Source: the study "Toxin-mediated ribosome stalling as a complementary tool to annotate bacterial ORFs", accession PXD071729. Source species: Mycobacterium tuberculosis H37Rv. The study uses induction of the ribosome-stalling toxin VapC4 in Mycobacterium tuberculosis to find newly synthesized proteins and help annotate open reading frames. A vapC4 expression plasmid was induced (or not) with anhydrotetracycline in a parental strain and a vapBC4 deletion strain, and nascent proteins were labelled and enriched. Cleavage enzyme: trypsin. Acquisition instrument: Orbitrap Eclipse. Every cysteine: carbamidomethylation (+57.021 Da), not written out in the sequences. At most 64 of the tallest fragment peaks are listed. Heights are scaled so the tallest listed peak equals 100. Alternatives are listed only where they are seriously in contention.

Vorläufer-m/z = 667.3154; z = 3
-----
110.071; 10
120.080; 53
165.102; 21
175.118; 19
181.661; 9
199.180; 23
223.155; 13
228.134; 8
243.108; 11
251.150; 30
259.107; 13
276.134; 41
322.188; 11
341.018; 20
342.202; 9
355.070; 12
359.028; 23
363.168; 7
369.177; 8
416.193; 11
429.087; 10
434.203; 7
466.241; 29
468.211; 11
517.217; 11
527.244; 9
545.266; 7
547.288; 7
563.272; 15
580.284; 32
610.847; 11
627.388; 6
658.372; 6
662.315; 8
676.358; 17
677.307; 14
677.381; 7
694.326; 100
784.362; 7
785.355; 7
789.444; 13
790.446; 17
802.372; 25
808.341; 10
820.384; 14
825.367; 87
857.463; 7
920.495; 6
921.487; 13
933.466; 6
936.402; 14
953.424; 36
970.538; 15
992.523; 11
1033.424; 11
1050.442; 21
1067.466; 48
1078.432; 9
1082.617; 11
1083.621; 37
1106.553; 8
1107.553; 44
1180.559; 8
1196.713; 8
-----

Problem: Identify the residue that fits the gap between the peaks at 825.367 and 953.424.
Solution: A difference of 128.057 is observed; it matches glutamine (Q), residue mass 128.059.

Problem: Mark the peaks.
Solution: 175.118 is y(1) | 322.188 is y(2) | 466.241 is y(4) | 580.284 is y(5) | 694.326 is y(6) | 825.367 is y(7) | 953.424 is y(8) | 1067.466 is y(9) | 1180.559 is y(10) | 276.134 is b(2) | 363.168 is b(3) | 434.203 is b(4) | 547.288 is b(5) | 662.315 is b(6) | 820.384 is b(8) | 933.466 is b(9) | 808.341 is y(7)-NH3 | 936.402 is y(8)-NH3 | 468.211 is y(8)-H2O^2+ | 1050.442 is y(9)-NH3 | 259.107 is b(2)-NH3 | 416.193 is b(4)-H2O | 802.372 is b(8)-H2O | 228.134 is internal LN | 243.108 is internal NQ | 120.080 is imm F

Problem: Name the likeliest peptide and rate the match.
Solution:
1. FQSALDGTLNQMNNGSFR (prob. 99%)
Apparently also in the isolation window: IIDAMILTTGER [z=2] - 342.202 is b(3) | 676.358 is y(6) | 789.444 is y(7) | 1106.553 is y(10)